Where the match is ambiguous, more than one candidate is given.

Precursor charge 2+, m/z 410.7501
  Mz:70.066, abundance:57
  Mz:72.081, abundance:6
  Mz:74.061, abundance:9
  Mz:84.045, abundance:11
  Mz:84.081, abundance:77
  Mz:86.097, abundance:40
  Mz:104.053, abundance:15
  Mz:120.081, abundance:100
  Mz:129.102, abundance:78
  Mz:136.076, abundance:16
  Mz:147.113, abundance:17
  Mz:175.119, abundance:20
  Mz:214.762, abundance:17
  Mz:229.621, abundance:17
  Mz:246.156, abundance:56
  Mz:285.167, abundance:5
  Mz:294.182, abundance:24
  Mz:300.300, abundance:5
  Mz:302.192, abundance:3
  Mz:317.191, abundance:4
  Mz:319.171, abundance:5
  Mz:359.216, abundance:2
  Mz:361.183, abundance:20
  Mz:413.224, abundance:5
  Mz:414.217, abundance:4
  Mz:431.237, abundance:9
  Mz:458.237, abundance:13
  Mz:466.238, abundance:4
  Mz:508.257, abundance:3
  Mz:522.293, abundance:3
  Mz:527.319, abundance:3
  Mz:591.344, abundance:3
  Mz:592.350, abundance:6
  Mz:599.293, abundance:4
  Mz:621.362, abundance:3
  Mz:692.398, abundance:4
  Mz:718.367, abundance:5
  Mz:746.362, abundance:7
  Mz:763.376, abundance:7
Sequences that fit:
* KAVIDFK (firm)
Modifications: none
Elemental formula: C39H65N9O10
Calculated mass: 819.4854 Da
Share of listed intensity explained: 52%
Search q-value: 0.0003
Species: Mus musculus
Assigned peaks:
  Mz:70.066, abundance:57, id:unassigned
  Mz:72.081, abundance:6, id:imm. V
  Mz:74.061, abundance:9, id:unassigned
  Mz:84.045, abundance:11, id:unassigned
  Mz:84.081, abundance:77, id:imm. K-NH3
  Mz:86.097, abundance:40, id:imm. L/I
  Mz:104.053, abundance:15, id:unassigned
  Mz:120.081, abundance:100, id:imm. F
  Mz:129.102, abundance:78, id:y1-H2O
  Mz:136.076, abundance:16, id:unassigned
  Mz:147.113, abundance:17, id:y1
  Mz:175.119, abundance:20, id:unassigned
  Mz:214.762, abundance:17, id:unassigned
  Mz:229.621, abundance:17, id:unassigned
  Mz:246.156, abundance:56, id:unassigned
  Mz:285.167, abundance:5, id:unassigned
  Mz:294.182, abundance:24, id:y2
  Mz:300.300, abundance:5, id:unassigned
  Mz:302.192, abundance:3, id:unassigned
  Mz:317.191, abundance:4, id:unassigned
  Mz:319.171, abundance:5, id:unassigned
  Mz:359.216, abundance:2, id:unassigned
  Mz:361.183, abundance:20, id:unassigned
  Mz:413.224, abundance:5, id:unassigned
  Mz:414.217, abundance:4, id:unassigned
  Mz:431.237, abundance:9, id:unassigned
  Mz:458.237, abundance:13, id:unassigned
  Mz:466.238, abundance:4, id:unassigned
  Mz:508.257, abundance:3, id:unassigned
  Mz:522.293, abundance:3, id:y4
  Mz:527.319, abundance:3, id:b5
  Mz:591.344, abundance:3, id:unassigned
  Mz:592.350, abundance:6, id:unassigned
  Mz:599.293, abundance:4, id:unassigned
  Mz:621.362, abundance:3, id:y5
  Mz:692.398, abundance:4, id:y6
  Mz:718.367, abundance:5, id:unassigned
  Mz:746.362, abundance:7, id:unassigned
  Mz:763.376, abundance:7, id:unassigned

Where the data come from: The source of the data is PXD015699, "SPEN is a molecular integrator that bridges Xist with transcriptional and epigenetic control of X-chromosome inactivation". The analysed material came from Mus musculus. Conditions of this sample: material: nuclear extract; extract: GFP-trap immunoprecipitate. Protein digestion was performed with trypsin. The instrument in this experiment was Q Exactive HF-X; ions were fragmented by HCD.